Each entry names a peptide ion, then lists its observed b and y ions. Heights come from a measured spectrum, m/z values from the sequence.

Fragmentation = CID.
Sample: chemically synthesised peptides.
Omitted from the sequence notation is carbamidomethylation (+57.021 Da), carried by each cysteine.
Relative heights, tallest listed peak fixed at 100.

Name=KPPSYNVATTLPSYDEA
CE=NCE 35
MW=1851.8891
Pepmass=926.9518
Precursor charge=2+
mz  Abundance [%]  Ion
497.188  1  y4
681.273  88  y6
687.346  1  b6
760.393  1  b14^2
786.414  7  b7
794.357  14  y7
817.907  7  b15^2
857.452  9  b8
882.428  9  b16^2
895.404  5  y8
958.499  7  b9
996.452  4  y9
1059.547  13  b10
1067.489  4  y10
1172.631  100  b11
1269.684  1  b12
1356.716  2  b13
1519.779  1  b14

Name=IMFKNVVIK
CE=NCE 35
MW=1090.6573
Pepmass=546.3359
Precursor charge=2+
mz  Abundance [%]  Ion
245.132  18  b2
260.197  15  y2
260.651  3  b4^2
350.739  2  y6^2
359.265  7  y3
367.207  1  b6^2
392.200  5  b3
416.741  6  b7^2
424.274  100  y7^2
458.334  6  y4
473.283  2  b8^2
489.794  76  y8^2
520.295  5  b4
572.377  32  y5
634.338  5  b5
700.472  30  y6
733.407  12  b6
832.475  31  b7
847.540  98  y7
945.559  32  b8
978.581  4  y8

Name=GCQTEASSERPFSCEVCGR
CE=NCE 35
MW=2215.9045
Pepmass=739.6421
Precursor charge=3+
mz  Abundance [%]  Ion
218.059  3  b2
346.118  3  b3
392.171  3  y3
434.176  2  y7^2
447.166  7  b4
491.239  4  y4
553.730  5  b10^2
556.237  9  y9^2
576.208  11  b5
602.257  2  b11^2
620.282  3  y5
634.287  25  y10^2
647.245  8  b6
675.791  7  b12^2
698.808  16  y11^2
719.307  7  b13^2
780.313  3  y6
785.840  55  y13^2
821.309  100  b8
863.843  3  b15^2
867.345  6  y7
885.880  46  y15^2
913.378  3  b16^2
936.404  68  y16^2
950.352  5  b9
993.393  4  b17^2
1000.433  73  y17^2
1014.413  2  y8
1080.449  2  y18^2
1106.453  4  b10
1111.466  11  y9
1350.574  3  b12

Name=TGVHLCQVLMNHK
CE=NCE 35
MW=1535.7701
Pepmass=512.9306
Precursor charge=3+
mz  Abundance [%]  Ion
159.076  2  b2
254.648  1  b5^2
258.145  3  b3
265.131  2  y4^2
284.172  4  y2
321.673  17  y5^2
334.663  4  b6^2
371.207  5  y6^2
395.204  7  b4
398.215  32  y3
435.237  24  y7^2
448.226  41  b8^2
504.768  25  b9^2
508.288  1  b5
529.255  58  y4
570.289  1  b10^2
571.794  9  y9^2
640.324  31  y10^2
642.339  100  y5
668.318  15  b6
689.858  14  y11^2
695.840  9  b12^2
718.368  11  y12^2
741.408  18  y6
796.377  37  b7
869.466  6  y7
895.445  23  b8
1008.530  4  b9

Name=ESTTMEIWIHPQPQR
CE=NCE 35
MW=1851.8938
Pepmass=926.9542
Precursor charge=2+
mz  Abundance [%]  Ion
400.230  9  y3
528.289  3  y4
550.218  1  b5
587.828  2  y9^2
625.342  100  y5
652.349  2  y10^2
663.313  1  b11^2
679.260  4  b6
717.869  4  y11^2
727.343  2  b12^2
762.401  94  y6
768.393  5  y12^2
775.869  3  b13^2
792.344  5  b7
818.917  7  y13^2
839.898  2  b14^2
862.433  10  y14^2
875.485  28  y7
978.424  9  b8
1061.564  44  y8
1091.508  15  b9
1174.648  15  y9
1228.567  42  b10
1303.691  10  y10
1325.620  2  b11
1434.731  3  y11
1453.678  9  b12
1678.789  3  b14

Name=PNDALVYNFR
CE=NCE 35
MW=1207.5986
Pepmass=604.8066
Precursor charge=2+
mz  Abundance [%]  Ion
212.103  12  b2
322.187  8  y2
327.130  43  b3
398.167  29  b4
436.230  20  y3
511.251  38  b5
599.294  88  y4
610.320  5  b6
698.362  100  y5
773.383  9  b7
811.446  64  y6
882.483  26  y7
887.426  3  b8
997.510  35  y8
1034.494  1  b9
1111.553  12  y9

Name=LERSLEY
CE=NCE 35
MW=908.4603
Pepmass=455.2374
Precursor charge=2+
mz  Abundance [%]  Ion
182.081  23  y1
243.134  52  b2
334.174  6  y5^2
364.701  8  b6^2
399.235  2  b3
424.208  4  y3
486.267  2  b4
667.341  100  y5
728.394  34  b6
796.384  5  y6

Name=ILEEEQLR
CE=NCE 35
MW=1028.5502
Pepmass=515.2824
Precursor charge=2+
mz  Abundance [%]  Ion
175.119  3  y1
227.175  24  b2
288.203  6  y2
356.218  6  b3
402.198  4  y6^2
416.262  7  y3
458.740  10  y7^2
485.261  6  b4
545.304  10  y4
614.303  2  b5
674.347  24  y5
742.362  3  b6
803.389  100  y6
855.446  4  b7
916.473  8  y7

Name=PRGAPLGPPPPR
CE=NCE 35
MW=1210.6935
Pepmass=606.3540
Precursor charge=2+
mz  Abundance [%]  Ion
175.119  4  y1
254.161  28  b2
272.172  4  y2
296.682  1  b6^2
311.183  6  b3
325.193  2  b7^2
369.224  10  y3
373.719  17  b8^2
382.220  10  b4
415.748  7  y8^2
422.245  16  b9^2
451.266  4  y9^2
466.277  10  y4
470.772  10  b10^2
479.272  3  b5
519.298  5  b11^2
557.828  21  y11^2
563.330  51  y5
592.357  19  b6
620.352  29  y6
649.378  46  b7
733.436  7  y7
746.431  21  b8
830.488  66  y8
843.484  19  b9
901.525  16  y9
940.536  7  b10
958.547  100  y10
1037.589  16  b11

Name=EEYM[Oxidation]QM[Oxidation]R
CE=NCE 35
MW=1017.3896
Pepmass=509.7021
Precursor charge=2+
mz  Abundance [%]  Ion
175.119  20  y1
259.092  9  b2
299.128  8  y4^2
322.154  26  y2
380.659  100  y5^2
422.156  7  b3
445.181  9  y6^2
450.213  63  y3
569.191  6  b4
597.248  26  y4
697.250  2  b5
760.312  19  y5
844.285  4  b6
889.354  7  y6

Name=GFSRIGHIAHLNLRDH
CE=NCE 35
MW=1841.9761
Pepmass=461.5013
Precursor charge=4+
mz  Abundance [%]  Ion
156.077  7  y1
180.768  1  y4^3
271.104  2  y2
302.163  2  y7^3
325.842  2  y8^3
327.670  3  y5^2
359.530  5  b10^3
363.537  7  y9^3
378.201  43  b7^2
384.212  23  y6^2
397.224  3  b11^3
409.223  12  y10^3
427.205  100  y3
434.743  14  b8^2
435.239  26  b12^3
448.230  8  b4
452.741  26  y7^2
470.262  11  b9^2
472.933  3  b13^3
488.260  33  y8^2
517.959  7  y13^3
524.967  15  b14^3
538.791  27  b10^2
540.289  21  y4
544.802  40  y9^2
546.969  2  y14^3
561.314  25  b5
563.310  58  b15^3
595.333  5  b11^2
595.992  2  y15^3
613.331  7  y10^2
618.336  9  b6
641.842  3  y11^2
652.355  5  b12^2
654.332  14  y5
755.395  19  b7
767.416  7  y6
868.479  2  b8
939.516  4  b9

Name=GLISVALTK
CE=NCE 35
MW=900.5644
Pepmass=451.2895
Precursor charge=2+
mz  Abundance [%]  Ion
147.113  2  y1
171.113  20  b2
248.160  8  y2
284.197  31  b3
361.245  12  y3
366.237  69  y7^2
371.229  13  b4
422.779  4  y8^2
432.282  22  y4
470.297  6  b5
531.350  19  y5
541.334  6  b6
618.382  100  y6
654.419  7  b7
731.466  76  y7
755.466  4  b8

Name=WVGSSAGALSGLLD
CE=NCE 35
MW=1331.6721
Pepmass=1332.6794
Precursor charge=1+
mz  Abundance [%]  Ion
504.266  1  y5
588.278  2  b6
617.350  4  y6
688.388  5  y7
716.336  8  b8
745.409  9  y8
816.446  7  y9
829.420  18  b9
903.478  8  y10
916.452  10  b10
973.474  18  b11
990.510  4  y11
1047.532  30  y12
1086.558  65  b12
1146.600  4  y13
1199.642  100  b13